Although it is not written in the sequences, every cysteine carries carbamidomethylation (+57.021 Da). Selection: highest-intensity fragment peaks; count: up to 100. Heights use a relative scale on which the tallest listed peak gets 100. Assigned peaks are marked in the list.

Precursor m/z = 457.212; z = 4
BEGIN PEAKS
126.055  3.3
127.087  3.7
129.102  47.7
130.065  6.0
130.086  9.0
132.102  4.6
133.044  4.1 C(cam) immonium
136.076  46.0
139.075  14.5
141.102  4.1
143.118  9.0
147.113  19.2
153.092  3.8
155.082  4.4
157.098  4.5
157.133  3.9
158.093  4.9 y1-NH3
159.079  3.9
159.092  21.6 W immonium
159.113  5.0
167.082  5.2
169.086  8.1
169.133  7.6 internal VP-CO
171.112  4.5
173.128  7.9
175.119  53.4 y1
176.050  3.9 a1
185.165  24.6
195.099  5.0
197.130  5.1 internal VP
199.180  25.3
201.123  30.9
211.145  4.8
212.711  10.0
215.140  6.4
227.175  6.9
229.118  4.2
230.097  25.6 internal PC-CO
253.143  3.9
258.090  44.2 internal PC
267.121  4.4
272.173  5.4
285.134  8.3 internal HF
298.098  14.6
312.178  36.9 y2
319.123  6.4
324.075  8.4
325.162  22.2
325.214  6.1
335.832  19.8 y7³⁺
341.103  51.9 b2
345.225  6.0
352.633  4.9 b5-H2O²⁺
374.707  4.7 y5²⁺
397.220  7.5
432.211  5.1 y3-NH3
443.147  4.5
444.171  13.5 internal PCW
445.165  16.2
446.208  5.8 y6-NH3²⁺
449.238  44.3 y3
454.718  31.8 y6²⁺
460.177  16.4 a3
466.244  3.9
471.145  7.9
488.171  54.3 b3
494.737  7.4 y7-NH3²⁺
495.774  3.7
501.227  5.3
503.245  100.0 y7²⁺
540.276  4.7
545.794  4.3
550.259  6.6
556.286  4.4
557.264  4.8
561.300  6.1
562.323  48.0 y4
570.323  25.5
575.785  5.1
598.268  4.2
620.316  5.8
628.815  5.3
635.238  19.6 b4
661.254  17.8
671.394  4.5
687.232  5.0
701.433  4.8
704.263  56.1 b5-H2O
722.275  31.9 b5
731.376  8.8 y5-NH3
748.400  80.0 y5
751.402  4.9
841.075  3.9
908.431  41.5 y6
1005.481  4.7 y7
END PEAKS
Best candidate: [Carbamyl]-CHFFSVPCWLHHR, 99%
Monoisotopic mass: 1824.8089 Da
Intensity explained: 60%
Observed mass: 1824.819 Da
Order taken from the database: C1-H2

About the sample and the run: organism=Homo sapiens. Conditions of this sample: material: lung tissue; clinical group: lung adenocarcinoma tumor; method: nanoLC-MS/MS, Q Exactive Plus, data-dependent, label-free. The digesting enzyme was trypsin. Fragmentation was done with HCD.